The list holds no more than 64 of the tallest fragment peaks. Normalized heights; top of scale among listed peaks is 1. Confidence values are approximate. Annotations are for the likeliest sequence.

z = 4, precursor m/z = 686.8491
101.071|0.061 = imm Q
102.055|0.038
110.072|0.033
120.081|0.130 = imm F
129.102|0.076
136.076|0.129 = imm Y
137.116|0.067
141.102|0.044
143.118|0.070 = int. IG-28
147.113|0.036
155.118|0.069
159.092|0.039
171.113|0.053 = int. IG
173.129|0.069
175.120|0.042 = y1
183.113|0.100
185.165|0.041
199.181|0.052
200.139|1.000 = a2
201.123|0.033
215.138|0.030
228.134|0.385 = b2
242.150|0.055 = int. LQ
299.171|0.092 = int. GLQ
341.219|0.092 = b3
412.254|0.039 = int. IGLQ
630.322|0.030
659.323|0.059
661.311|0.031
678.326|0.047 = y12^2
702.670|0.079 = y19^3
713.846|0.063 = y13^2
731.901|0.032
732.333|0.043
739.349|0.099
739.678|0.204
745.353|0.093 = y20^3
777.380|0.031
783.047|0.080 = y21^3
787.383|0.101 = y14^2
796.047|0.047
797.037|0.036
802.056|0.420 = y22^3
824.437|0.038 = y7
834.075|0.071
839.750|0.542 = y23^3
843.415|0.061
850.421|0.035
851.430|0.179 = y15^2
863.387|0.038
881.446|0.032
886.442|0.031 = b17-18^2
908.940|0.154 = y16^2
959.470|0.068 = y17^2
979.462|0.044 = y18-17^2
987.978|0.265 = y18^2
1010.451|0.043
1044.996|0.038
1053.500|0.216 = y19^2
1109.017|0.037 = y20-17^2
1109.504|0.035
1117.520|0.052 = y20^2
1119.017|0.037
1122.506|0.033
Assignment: NIIGLQMGTN(+0.98)KFASQQGMTAYGTRR - confident
Modifications: deamidation on N10
Formula: C116H190N36O37S2
Calculated mass: 2743.3534 Da
Error: +5.1 ppm
Source protein: Calponin-1 (CNN1, P51911)
Position in protein: 162-186
Neutral mass: 2743.367 Da

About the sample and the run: Sample origin: Homo sapiens. Protease: trypsin. Method used for fragmentation: HCD.